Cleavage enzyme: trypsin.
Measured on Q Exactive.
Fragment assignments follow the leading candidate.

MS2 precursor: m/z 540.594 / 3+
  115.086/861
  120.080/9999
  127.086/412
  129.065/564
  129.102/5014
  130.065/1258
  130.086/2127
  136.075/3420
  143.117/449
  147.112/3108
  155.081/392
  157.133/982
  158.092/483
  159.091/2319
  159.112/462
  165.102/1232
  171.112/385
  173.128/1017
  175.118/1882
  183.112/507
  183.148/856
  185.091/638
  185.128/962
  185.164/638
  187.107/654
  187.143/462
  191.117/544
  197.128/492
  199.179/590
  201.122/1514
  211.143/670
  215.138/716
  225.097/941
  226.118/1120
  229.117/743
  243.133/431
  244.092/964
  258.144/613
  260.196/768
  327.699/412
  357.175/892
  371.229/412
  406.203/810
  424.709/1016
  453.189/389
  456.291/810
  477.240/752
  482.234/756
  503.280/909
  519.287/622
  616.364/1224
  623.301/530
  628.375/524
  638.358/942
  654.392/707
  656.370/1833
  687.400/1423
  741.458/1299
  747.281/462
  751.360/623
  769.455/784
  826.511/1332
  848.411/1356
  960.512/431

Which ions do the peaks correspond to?
147.112 y1 +K | 260.196 y2 +I | 503.280 y4 +DQ | 616.364 y5 +L | 687.400 y6 +A | 960.512 y8 +SW | 747.281 b6 | 129.102 y1-H2O | 130.086 y1-NH3 | 371.229 y3-NH3 | 357.175 internal LDQ | 120.080 imm F | 159.091 imm W

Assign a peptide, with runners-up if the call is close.
FC[Carbamidomethyl]SHQSWALDQIK
Conf.: high
Other possibilities: -
Looks chimeric with: IRELGSLPQEAFEK/3 at m/z 539.63, with 623.301 y5 | 656.370 b6 | 751.360 y6 | 769.455 b7 | 848.411 y7